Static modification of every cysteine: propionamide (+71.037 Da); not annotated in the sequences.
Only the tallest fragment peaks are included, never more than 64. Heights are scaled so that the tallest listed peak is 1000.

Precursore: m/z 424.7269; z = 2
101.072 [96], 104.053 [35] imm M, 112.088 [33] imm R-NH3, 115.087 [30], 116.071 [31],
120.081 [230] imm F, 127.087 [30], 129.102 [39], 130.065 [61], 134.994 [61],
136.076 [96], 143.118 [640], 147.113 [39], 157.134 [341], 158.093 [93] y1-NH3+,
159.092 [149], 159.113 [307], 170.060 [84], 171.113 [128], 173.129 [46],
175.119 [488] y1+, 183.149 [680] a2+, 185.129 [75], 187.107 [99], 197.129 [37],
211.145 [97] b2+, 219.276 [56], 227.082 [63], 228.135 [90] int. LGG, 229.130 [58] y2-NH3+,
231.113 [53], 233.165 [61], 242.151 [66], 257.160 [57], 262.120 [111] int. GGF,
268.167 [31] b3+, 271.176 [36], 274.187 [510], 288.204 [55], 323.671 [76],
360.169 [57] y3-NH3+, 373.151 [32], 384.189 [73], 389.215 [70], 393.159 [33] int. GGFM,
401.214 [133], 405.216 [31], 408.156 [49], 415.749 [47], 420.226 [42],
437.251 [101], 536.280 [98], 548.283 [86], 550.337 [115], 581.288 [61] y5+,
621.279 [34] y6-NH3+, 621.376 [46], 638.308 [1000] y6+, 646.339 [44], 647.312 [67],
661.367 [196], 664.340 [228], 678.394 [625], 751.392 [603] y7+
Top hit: PLGGFMAR (0.95)
Molecular formula: C38H61N11O9S; Monoisotopic mass: 847.4374 Da; Precursor error: +2.1 ppm; Explained intensity: 40%; Backbone bonds with an ion: 4 of 7; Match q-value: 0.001; Order taken from the database: G4-A7

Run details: Enzymatic digestion was performed using trypsin. Note that the instrument was Q Exactive.